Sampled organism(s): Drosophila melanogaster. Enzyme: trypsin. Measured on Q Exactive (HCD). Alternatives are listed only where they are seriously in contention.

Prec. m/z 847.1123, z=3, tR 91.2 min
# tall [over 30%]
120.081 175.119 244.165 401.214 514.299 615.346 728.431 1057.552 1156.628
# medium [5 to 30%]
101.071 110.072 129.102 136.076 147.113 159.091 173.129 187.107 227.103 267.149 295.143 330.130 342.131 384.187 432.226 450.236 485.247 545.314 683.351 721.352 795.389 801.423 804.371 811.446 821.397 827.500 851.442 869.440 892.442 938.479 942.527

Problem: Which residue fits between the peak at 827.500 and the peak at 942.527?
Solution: Difference 115.027, in line with aspartate (D) (residue mass 115.027).

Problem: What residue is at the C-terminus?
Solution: Arginine [R].

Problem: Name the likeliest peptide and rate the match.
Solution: FFLNGQNPPPGTIVDDVITLPER
ID confidence: very strong

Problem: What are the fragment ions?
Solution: 120.081 imm(F) | 728.431 y(6) | 615.346 y(5) | 401.214 y(3) | 1057.552 y(9) | 514.299 y(4) | 175.119 y(1) | 1156.628 y(10) | 384.187 y(3)-NH3 | 942.527 y(8) | 827.500 y(7) | 295.143 b(2) | 330.130 int. VDD | 432.226 int. FLNG | 811.446 y(15)^2+ | 267.149 a(2) | 821.397 b(7) | 227.103 int. PE | 804.371 b(7)-NH3 | 101.071 imm(Q) | 450.236 int. PPPGT

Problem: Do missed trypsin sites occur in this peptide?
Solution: None present.